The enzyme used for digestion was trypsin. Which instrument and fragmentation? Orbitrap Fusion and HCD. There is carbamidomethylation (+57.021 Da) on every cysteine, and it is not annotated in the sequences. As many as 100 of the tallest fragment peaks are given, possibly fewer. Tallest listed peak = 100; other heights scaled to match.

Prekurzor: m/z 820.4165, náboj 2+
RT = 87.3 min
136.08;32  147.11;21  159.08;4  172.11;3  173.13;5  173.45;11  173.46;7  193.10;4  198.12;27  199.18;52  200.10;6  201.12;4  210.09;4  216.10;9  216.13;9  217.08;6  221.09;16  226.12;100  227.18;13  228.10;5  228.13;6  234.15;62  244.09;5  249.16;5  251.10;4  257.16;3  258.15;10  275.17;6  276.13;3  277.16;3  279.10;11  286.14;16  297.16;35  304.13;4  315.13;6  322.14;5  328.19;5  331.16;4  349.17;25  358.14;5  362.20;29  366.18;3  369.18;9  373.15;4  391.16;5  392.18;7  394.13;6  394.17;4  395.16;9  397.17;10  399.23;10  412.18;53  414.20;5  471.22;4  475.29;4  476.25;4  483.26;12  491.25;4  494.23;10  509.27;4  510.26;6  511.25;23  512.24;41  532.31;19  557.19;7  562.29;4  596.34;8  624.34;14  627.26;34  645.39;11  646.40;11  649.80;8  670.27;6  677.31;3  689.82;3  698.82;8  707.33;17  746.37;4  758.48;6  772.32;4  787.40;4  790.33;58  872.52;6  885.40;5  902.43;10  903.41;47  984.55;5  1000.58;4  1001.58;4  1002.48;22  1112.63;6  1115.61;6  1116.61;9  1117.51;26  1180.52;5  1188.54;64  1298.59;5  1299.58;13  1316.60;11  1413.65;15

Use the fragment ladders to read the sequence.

Precursor (2+) at m/z 820.4165: neutral mass 1638.818 Da.

y series (read from the C-terminus; start 19.018, water plus a proton):
y1 147.11: +128.09 = K
y2 234.15: +87.04 = S
y3 349.17: +115.02 = D
y4 512.24: +163.07 = Y
y5 627.26: +115.02 = D
y6 790.33: +163.07 = Y
y7 903.41: +113.08 = L/I
y8 1002.48: +99.07 = V
y9 1117.51: +115.03 = D
y10 1188.54: +71.03 = A
y11 1316.60: +128.06 = Q
y12 1413.65: +97.05 = P
Gap between the last y ion and the whole peptide (MH+): 226.18 = possibly L/I + L/I

Partial sequence: [226.18]PQADVLYDYDSK. Leu and Ile weigh the same, so both are written L.

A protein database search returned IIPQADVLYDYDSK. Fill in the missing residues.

II weighs 226.168, for the gap of 226.18.
Calculated mass 1638.814 Da; observed 1638.818 Da.

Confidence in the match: very strong, 99%
Peaks accounted for:
136.08,immonium Y
147.11,y1
172.11,QA-CO internal
198.12,PQ-CO internal
199.18,a2
200.10,QA internal
216.13,y2-H2O
226.12,PQ internal
227.18,b2
234.15,y2
249.16,LY-CO internal
251.10,YD-CO internal
277.16,LY internal
279.10,YD internal
286.14,ADV internal
297.16,PQA internal
315.13,QAD internal
328.19,DVL internal
331.16,y3-H2O
349.17,y3
392.18,LYD internal
394.13,DYD internal
399.23,ADVL internal
412.18,PQAD internal
414.20,QADV internal
491.25,DVLY internal
494.23,y4-H2O
511.25,PQADV internal
512.24,y4
557.19,YDYD internal
624.34,PQADVL internal
627.26,y5
649.80,y11-H2O++
698.82,y12-NH3++
707.33,y12++
772.32,y6-H2O
790.33,y6
885.40,y7-H2O
903.41,y7
1002.48,y8
1117.51,y9
1188.54,y10
1298.59,y11-H2O
1299.58,y11-NH3
1316.60,y11
1413.65,y12
Probable second peptide in the scan: YGTSLDQNLLGISQK/2 at m/z 818.93, with b2 221.09, y2 275.17, b3 322.14, y3 362.20, y4 475.29, y5 532.31, y6 645.39, y7 758.48, y8 872.52, y9 1000.58, y10 1115.61